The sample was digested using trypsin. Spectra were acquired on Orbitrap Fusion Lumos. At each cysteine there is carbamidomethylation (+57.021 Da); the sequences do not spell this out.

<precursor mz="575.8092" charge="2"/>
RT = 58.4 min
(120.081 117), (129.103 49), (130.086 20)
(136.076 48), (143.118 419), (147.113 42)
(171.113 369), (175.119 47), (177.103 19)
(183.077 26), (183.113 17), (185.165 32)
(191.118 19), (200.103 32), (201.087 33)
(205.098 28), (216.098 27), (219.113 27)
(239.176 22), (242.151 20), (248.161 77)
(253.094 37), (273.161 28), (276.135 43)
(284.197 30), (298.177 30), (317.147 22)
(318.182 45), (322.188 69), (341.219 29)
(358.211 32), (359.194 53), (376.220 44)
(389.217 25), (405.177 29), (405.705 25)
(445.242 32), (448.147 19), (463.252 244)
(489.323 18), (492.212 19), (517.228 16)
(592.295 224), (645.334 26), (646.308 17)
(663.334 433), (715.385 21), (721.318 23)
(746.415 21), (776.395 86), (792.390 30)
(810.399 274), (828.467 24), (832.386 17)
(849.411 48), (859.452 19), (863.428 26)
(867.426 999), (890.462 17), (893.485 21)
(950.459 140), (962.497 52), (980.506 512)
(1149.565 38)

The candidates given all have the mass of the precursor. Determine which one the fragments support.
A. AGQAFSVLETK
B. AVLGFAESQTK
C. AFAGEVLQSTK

Answer: B
In terms of matched b and y ions, the counts are 2 for A, 13 for B and 4 for C.

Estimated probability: 99%
Fragment matches: y1 147.113, y2 248.161, y3 376.220, y4 463.252, y5 592.295, y6 663.334, y7 810.399, y7++ 405.705, y8 867.426, y9 980.506, b2 171.113, b3 284.197, b4 341.219, y1-H2O 129.103, y1-NH3 130.086, y3-H2O 358.211, y3-NH3 359.194, y4-H2O 445.242, y6-NH3 646.308, y7-H2O 792.390, y8-H2O 849.411, y9-H2O 962.497, a2 143.118, int GF-CO 177.103, int AE-H2O 183.077, int FA-CO 191.118, int AE 201.087, int GF 205.098, int SQ 216.098, int FA 219.113, int GFA 276.135, int SQT 317.147, int LGF 318.182, int LGFA 389.217, int GFAE 405.177, immonium F 120.081